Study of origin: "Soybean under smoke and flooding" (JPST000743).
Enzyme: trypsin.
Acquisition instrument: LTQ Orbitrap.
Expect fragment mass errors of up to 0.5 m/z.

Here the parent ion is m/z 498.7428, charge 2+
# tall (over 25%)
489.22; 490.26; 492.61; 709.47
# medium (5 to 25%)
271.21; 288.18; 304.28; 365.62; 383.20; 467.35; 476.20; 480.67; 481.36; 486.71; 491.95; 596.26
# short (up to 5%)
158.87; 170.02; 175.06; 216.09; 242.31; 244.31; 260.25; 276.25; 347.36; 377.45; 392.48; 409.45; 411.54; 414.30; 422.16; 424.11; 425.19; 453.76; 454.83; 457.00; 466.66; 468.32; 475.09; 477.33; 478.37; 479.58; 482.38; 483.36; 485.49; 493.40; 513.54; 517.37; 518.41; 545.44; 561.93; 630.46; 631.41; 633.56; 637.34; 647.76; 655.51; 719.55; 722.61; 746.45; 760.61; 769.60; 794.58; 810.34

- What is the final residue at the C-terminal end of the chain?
  R = arginine.

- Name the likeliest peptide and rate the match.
  1. WTIEYER, confident

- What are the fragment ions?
  175.06 [y1+], 304.28 [y2+], 467.35 [y3+], 596.26 [y4+], 709.47 [y5+], 288.18 [b2+], 383.20 [b3-H2O+], 260.25 [a2+], 468.32 [y3+ isotope]

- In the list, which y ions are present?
  y1, y2, y3, y4 and y5.

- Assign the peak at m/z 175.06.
  m/z 175.06 corresponds to y1+, i.e. the last residue (R), charge 1+.

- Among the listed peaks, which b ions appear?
  b2.